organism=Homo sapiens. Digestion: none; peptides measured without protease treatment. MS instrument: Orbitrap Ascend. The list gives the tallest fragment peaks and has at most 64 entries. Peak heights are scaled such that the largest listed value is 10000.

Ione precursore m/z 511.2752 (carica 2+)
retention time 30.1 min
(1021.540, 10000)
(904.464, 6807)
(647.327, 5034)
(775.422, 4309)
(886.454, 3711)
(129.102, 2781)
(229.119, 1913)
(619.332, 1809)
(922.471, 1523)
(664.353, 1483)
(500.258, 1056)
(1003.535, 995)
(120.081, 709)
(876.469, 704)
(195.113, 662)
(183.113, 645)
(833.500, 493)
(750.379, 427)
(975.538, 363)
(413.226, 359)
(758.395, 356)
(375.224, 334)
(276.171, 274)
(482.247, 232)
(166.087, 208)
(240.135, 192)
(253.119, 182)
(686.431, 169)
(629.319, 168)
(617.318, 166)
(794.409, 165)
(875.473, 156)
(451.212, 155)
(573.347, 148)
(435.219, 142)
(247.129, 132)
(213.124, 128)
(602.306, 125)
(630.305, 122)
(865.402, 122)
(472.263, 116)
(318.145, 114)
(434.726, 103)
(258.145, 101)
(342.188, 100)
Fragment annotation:
247.129 y2
375.224 y3
342.188 b3
413.226 b4
500.258 b5
647.327 b6
775.422 b7
904.464 b8
229.119 y2-H2O
482.247 b5-H2O
629.319 b6-H2O
630.305 b6-NH3
758.395 b7-NH3
886.454 b8-H2O
472.263 a5
619.332 a6
876.469 a8
1021.540 parent
240.135 int. KE-H2O
258.145 int. KE
276.171 int. FK
120.081 Imm-F
Peptide call: RNAASFKEV
Certainty: very strong, 99%
Mods: none; Chemical formula: C44H72N14O14; Mass error: +0.6 ppm; Intensity explained: 77%; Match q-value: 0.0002; From protein: Perilipin-2 (PLIN2, Q99541); Position in protein: 358-366; Species: Homo sapiens; Observed mass: 1020.536 Da
Further peaks fit a co-eluting peptide: STFIGRAAAK, charge 2, m/z 511.29; its peaks: y6 573.347, y7 686.431, y8 833.500, b9 875.473